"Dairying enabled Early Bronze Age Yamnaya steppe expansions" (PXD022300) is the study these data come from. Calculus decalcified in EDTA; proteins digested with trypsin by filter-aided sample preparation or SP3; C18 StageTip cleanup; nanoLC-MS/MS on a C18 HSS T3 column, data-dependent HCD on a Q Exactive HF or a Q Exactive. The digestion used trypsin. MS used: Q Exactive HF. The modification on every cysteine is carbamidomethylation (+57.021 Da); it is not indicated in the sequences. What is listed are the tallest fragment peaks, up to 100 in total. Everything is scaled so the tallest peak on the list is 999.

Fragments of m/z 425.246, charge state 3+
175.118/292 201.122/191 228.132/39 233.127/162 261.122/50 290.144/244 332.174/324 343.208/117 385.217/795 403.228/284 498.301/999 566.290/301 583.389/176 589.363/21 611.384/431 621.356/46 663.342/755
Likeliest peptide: RLDLLPYLDR
Posterior probability: 99%
Molecular formula: C58H96N16O16; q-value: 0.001; Residues whose order the peaks leave open: R1-D3
Ion assignments:
  175.118 y1
  233.127 int(PY-28)
  261.122 int(PY)
  290.144 y2
  332.174 y5^2
  385.217 b3
  403.228 y3
  498.301 b4
  566.290 y4
  583.389 a5
  611.384 b5
  663.342 y5